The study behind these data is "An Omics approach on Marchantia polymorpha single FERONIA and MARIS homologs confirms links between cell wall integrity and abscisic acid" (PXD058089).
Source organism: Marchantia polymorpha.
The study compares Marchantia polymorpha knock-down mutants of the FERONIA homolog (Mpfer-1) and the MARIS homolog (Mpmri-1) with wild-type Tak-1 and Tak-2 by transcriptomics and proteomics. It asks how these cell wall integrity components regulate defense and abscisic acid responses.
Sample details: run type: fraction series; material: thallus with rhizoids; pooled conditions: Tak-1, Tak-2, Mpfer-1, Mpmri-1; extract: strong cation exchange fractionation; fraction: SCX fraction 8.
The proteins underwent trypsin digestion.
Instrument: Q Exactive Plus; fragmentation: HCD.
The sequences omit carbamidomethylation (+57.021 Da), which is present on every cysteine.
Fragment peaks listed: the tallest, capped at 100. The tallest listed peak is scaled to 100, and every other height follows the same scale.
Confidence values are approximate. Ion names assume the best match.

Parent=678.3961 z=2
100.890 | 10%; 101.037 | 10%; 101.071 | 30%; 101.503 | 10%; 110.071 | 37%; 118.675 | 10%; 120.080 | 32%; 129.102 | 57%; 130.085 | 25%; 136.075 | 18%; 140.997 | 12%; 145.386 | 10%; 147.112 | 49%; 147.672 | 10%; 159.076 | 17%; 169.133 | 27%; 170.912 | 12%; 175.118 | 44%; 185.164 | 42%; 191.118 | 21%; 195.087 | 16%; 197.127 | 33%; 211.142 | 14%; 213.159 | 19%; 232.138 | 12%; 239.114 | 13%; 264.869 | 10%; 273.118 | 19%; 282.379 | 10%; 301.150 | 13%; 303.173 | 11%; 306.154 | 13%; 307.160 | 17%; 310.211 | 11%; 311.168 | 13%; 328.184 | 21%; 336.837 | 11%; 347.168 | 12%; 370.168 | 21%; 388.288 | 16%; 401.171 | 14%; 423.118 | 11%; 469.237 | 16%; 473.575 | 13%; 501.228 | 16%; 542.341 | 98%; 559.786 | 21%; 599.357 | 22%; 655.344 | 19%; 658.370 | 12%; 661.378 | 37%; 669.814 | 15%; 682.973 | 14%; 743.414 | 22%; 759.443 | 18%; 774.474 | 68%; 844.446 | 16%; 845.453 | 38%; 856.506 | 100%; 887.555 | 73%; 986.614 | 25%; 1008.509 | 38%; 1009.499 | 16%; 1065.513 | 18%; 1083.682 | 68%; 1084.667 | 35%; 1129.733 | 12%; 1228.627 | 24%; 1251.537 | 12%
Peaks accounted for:
y1 +K: 147.112
y3 +IK: 388.288
y6 +SAD: 661.378
y7 +L: 774.474
y8 +L: 887.555
y9 +V: 986.614
y10 +P: 1083.682
y10(2+): 542.341
y11(2+) +N: 599.357
b2 +AS: 159.076
b3 +N: 273.118
b4 +P: 370.168
b5 +V: 469.237
y1-H2O: 129.102
y1-NH3: 130.085
int PVL: 310.211
int NPV: 311.168
Putative peptide: ASNPVLLSADIKK
Estimated confidence: near certain
Mods: none
Error: -3.2 ppm
Explained intensity: 38%
Cleavages seen: 8 of 12
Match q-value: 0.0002
Neutral mass: 1354.778 Da
Stretches of unproven order: A1-S2, S8-D10, I11-K12
Probably co-isolated: KGDEAPPQVFLR (2+), giving y1 175.118, b3 301.150, b5 501.228, y6 759.443, y11 1228.627